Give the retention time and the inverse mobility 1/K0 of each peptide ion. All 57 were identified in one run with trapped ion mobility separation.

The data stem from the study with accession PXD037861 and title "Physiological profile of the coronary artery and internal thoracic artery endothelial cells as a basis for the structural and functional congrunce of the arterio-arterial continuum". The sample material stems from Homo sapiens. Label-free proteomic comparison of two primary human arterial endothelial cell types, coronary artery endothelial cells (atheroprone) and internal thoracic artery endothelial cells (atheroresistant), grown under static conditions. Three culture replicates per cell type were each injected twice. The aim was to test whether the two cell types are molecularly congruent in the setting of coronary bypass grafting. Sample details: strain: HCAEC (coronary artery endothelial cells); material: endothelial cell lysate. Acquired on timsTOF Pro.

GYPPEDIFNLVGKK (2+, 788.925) RT 31.3 min; 1/K0 = 1.093
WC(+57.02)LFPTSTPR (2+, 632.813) RT 30.3 min; 1/K0 = 0.946
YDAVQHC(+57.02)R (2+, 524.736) RT 6.9 min; 1/K0 = 0.873
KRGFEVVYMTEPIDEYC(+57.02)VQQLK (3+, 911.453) RT 29.9 min; 1/K0 = 1.014
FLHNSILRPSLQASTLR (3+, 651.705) RT 22.6 min; 1/K0 = 0.919
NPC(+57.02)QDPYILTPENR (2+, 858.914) RT 20.7 min; 1/K0 = 1.102
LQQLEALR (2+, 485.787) RT 17.4 min; 1/K0 = 0.857
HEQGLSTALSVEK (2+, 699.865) RT 15.4 min; 1/K0 = 1.025
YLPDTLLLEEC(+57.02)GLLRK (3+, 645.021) RT 35.4 min; 1/K0 = 0.924
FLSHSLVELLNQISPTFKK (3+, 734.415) RT 40.2 min; 1/K0 = 1.010
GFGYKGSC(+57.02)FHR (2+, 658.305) RT 11.9 min; 1/K0 = 0.997
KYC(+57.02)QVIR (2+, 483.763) RT 8.6 min; 1/K0 = 0.856
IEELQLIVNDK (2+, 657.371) RT 27.4 min; 1/K0 = 0.993
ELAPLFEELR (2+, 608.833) RT 34.1 min; 1/K0 = 0.948
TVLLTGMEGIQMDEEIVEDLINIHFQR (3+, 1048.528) RT 47.2 min; 1/K0 = 1.229
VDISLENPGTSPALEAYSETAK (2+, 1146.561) RT 30.1 min; 1/K0 = 1.272
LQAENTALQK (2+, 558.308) RT 10.2 min; 1/K0 = 0.916
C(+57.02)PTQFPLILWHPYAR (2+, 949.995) RT 36.7 min; 1/K0 = 1.188
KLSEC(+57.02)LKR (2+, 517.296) RT 7.4 min; 1/K0 = 0.883
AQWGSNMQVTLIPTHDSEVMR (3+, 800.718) RT 29.5 min; 1/K0 = 1.046
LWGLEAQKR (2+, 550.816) RT 17.4 min; 1/K0 = 0.938
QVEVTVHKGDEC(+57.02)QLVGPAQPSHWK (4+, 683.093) RT 18.2 min; 1/K0 = 0.979
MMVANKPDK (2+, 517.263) RT 7.6 min; 1/K0 = 0.886
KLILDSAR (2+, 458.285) RT 11.6 min; 1/K0 = 0.862
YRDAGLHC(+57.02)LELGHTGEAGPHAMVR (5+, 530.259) RT 18.2 min; 1/K0 = 0.908
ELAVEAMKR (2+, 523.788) RT 12.8 min; 1/K0 = 0.898
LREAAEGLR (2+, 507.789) RT 8.9 min; 1/K0 = 0.886
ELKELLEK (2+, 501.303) RT 15.1 min; 1/K0 = 0.862
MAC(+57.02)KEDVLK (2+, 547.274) RT 9.5 min; 1/K0 = 0.916
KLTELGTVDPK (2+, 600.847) RT 13.7 min; 1/K0 = 0.966
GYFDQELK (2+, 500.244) RT 19.4 min; 1/K0 = 0.856
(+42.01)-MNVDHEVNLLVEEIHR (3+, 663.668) RT 38.8 min; 1/K0 = 0.922
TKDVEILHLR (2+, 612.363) RT 16.7 min; 1/K0 = 0.975
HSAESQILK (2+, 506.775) RT 8.7 min; 1/K0 = 0.869
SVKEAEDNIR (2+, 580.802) RT 8.1 min; 1/K0 = 0.924
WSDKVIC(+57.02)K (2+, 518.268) RT 11.8 min; 1/K0 = 0.864
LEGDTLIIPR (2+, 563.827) RT 24.1 min; 1/K0 = 0.918
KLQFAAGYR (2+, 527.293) RT 14.5 min; 1/K0 = 0.897
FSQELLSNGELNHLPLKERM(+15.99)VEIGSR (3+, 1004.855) RT 36.3 min; 1/K0 = 1.123
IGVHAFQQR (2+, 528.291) RT 11.8 min; 1/K0 = 0.907
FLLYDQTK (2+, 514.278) RT 21.5 min; 1/K0 = 0.873
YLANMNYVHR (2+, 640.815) RT 16.0 min; 1/K0 = 1.002
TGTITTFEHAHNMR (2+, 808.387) RT 13.3 min; 1/K0 = 1.112
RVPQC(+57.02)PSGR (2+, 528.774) RT 6.8 min; 1/K0 = 0.860
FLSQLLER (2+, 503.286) RT 26.4 min; 1/K0 = 0.862
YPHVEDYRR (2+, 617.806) RT 10.8 min; 1/K0 = 0.949
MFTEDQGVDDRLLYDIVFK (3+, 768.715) RT 41.5 min; 1/K0 = 0.937
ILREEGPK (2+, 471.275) RT 7.5 min; 1/K0 = 0.862
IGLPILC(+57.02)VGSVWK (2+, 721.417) RT 41.1 min; 1/K0 = 1.037
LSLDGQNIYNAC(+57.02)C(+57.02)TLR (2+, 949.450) RT 26.7 min; 1/K0 = 1.140
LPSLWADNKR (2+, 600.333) RT 19.8 min; 1/K0 = 0.979
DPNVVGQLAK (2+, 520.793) RT 17.1 min; 1/K0 = 0.865
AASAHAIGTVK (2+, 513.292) RT 7.7 min; 1/K0 = 0.911
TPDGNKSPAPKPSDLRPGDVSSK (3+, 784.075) RT 11.7 min; 1/K0 = 0.943
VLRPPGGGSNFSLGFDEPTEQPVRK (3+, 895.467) RT 25.4 min; 1/K0 = 1.033
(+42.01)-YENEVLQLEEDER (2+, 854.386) RT 27.4 min; 1/K0 = 1.107
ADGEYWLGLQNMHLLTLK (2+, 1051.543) RT 39.3 min; 1/K0 = 1.275